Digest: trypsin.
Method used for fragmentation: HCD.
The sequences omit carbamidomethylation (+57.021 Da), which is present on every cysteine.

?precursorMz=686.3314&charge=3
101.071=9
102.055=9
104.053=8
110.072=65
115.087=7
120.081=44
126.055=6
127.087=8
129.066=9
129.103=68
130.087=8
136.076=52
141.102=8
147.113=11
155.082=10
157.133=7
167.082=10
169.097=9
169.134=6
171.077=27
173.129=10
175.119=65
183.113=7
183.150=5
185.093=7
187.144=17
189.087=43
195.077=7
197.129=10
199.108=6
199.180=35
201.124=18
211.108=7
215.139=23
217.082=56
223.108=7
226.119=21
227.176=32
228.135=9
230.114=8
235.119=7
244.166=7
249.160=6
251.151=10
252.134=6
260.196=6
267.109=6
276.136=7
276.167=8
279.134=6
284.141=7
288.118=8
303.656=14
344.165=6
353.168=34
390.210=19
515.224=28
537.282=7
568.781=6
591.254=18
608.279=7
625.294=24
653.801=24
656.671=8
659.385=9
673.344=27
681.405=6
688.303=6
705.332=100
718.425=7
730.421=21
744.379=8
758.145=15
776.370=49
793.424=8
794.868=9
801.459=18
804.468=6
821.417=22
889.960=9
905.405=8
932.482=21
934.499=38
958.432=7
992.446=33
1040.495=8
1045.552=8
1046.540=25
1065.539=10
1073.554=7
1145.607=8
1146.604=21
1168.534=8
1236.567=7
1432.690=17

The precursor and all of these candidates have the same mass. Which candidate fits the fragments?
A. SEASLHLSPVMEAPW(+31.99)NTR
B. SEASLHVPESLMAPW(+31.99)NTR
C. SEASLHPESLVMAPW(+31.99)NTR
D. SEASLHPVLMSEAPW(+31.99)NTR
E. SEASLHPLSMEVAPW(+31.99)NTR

The answer is D. In terms of matched b and y ions, the counts are 12 for A, 13 for B, 11 for C, 17 for D and 11 for E.

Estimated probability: 90%
Fragment matches: 705.33 -> y(5); 110.07 -> imm(H); 175.12 -> y(1); 217.08 -> b(2); 776.37 -> y(6); 189.09 -> a(2); 934.50 -> b(9); 353.17 -> y(5) 2+; 992.45 -> y(8); 625.29 -> b(6); 821.42 -> b(8); 390.21 -> y(3); 201.12 -> int. SL; 591.25 -> y(4)-NH3; 1432.69 -> y(12); 197.13 -> int. PV; 251.15 -> int. LH; 173.13 -> int. SL-CO; 1065.54 -> b(10); 169.10 -> int. AP; 102.06 -> imm(E); 793.42 -> a(8); 104.05 -> imm(M); 288.12 -> b(3); 905.41 -> y(7); 276.17 -> y(2); 141.10 -> int. AP-CO; 608.28 -> y(4); 1236.57 -> y(10); 183.11 -> int. SL-H2O; 235.12 -> int. HP; 688.30 -> y(5)-NH3; 169.13 -> int. PV-CO; 344.17 -> y(5)-H2O 2+